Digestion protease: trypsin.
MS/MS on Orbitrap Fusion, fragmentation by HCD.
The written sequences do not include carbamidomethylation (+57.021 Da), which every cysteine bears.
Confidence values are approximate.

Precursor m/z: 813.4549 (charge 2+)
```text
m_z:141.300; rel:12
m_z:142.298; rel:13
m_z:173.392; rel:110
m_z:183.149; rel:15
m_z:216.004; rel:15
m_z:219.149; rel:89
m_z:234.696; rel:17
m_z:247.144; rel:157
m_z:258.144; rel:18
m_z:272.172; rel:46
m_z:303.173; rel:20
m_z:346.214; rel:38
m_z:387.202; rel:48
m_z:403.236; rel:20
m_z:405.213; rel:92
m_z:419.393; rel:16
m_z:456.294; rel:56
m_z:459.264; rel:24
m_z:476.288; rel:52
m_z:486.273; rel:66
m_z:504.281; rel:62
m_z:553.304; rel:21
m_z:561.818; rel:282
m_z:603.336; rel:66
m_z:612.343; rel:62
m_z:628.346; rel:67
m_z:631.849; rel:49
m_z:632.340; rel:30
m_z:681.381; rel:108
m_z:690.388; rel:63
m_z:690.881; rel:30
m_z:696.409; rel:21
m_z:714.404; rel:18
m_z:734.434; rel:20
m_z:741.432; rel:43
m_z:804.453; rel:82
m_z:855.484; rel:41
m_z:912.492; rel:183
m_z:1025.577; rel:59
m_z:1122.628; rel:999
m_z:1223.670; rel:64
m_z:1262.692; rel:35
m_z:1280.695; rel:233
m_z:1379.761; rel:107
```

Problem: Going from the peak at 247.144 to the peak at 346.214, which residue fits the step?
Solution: Subtraction gives 99.070, which matches the residue mass of valine (V) (99.068).

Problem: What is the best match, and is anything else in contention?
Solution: FVVGTPIGNLGDLAPR 0.99

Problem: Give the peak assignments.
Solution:
272.172 y2+
456.294 y4+
628.346 y6+
741.432 y7+
912.492 y9+
1025.577 y10+
1122.628 y11+
561.818 y11++
1223.670 y12+
612.343 y12++
1280.695 y13+
1379.761 y14+
690.388 y14++
247.144 b2+
346.214 b3+
403.236 b4+
504.281 b5+
553.304 y5-H2O+
603.336 y12-H2O++
1262.692 y13-H2O+
631.849 y13-H2O++
632.340 y13-NH3++
681.381 y14-H2O++
486.273 b5-H2O+
696.409 b7-H2O+
219.149 a2+
476.288 a5+
804.453 precursor-H2O++
258.144 int. VGT

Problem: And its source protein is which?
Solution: Ribosomal RNA small subunit methyltransferase I (rsmI, A0A0D8FXF7), residues 6 to 21.

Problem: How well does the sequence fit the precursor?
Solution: The mass error is +1.0 ppm, as the calculated m/z is 813.4541.